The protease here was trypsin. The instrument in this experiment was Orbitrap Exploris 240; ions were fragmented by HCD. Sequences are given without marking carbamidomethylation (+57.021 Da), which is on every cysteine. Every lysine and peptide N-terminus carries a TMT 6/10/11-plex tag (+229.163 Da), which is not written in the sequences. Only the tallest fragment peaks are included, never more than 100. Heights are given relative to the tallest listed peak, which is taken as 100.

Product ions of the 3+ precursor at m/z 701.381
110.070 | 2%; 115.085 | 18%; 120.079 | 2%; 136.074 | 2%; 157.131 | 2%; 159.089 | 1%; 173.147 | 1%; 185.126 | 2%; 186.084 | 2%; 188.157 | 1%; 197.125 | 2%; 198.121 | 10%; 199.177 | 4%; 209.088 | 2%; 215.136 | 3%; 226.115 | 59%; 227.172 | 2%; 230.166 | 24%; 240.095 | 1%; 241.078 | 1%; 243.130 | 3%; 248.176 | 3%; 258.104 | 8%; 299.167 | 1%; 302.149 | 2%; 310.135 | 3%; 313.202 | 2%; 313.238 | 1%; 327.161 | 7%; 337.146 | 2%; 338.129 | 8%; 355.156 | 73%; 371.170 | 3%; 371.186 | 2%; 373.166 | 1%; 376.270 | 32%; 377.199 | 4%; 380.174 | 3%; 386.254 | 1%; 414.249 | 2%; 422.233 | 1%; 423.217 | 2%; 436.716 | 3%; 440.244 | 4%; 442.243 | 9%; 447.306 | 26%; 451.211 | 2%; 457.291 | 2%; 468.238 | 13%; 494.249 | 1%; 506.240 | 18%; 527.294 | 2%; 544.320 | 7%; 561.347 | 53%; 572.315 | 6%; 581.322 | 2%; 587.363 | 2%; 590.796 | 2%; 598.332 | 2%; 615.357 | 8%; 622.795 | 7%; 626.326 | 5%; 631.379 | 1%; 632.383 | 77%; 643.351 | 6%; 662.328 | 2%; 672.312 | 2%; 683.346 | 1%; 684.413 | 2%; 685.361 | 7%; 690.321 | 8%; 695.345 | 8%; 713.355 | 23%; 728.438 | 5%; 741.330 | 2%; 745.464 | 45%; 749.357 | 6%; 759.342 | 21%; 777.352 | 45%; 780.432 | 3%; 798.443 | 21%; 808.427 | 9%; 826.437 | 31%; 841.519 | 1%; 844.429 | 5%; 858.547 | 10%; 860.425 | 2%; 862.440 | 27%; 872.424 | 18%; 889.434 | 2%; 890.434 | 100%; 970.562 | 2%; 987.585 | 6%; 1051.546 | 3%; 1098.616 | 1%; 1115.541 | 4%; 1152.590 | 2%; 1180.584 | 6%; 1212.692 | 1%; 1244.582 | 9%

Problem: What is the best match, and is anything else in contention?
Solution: M[Oxidation]EPSSLPQEIIANAK 99%

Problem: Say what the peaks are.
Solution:
m/z 890.434: b6
m/z 632.383: y4
m/z 355.156: int PQE
m/z 226.115: int PQ
m/z 561.347: y3
m/z 777.352: b5
m/z 745.464: y5
m/z 376.270: y1
m/z 826.437: b6-CH4SO
m/z 862.440: a6
m/z 447.306: y2
m/z 230.166: cleaved tag
m/z 713.355: b5-CH4SO
m/z 759.342: b5-H2O
m/z 872.424: b6-H2O
m/z 506.240: b2
m/z 468.238: int LPQE
m/z 858.547: y6
m/z 198.121: int PQ-CO
m/z 1244.582: b9
m/z 442.243: b2-CH4SO
m/z 690.321: b4
m/z 615.357: y4-NH3
m/z 258.104: int QE
m/z 544.320: y3-NH3
m/z 749.357: a5
m/z 987.585: y7
m/z 1180.584: b9-CH4SO
m/z 728.438: y5-NH3
m/z 626.326: b4-CH4SO
m/z 377.199: b1
m/z 1115.541: b8
m/z 199.177: int II-CO
m/z 1051.546: b8-CH4SO
m/z 215.136: int EI-CO
m/z 243.130: int EI
m/z 672.312: b4-H2O
m/z 157.131: int IA-CO
m/z 371.186: int QEI
m/z 185.126: int IA
m/z 581.322: int PQEII
m/z 227.172: int II
m/z 186.084: int AN
m/z 337.146: int PQE-H2O
m/z 598.332: y9-NH3^2
m/z 970.562: y7-NH3
m/z 662.328: a4
m/z 240.095: int QE-H2O
m/z 841.519: y6-NH3
m/z 1212.692: y9
m/z 299.167: int IAN
m/z 1098.616: y8-NH3

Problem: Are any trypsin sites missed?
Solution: None were missed.

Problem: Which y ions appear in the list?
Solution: y1, y2, y3, y4, y5, y6, y7 and y9.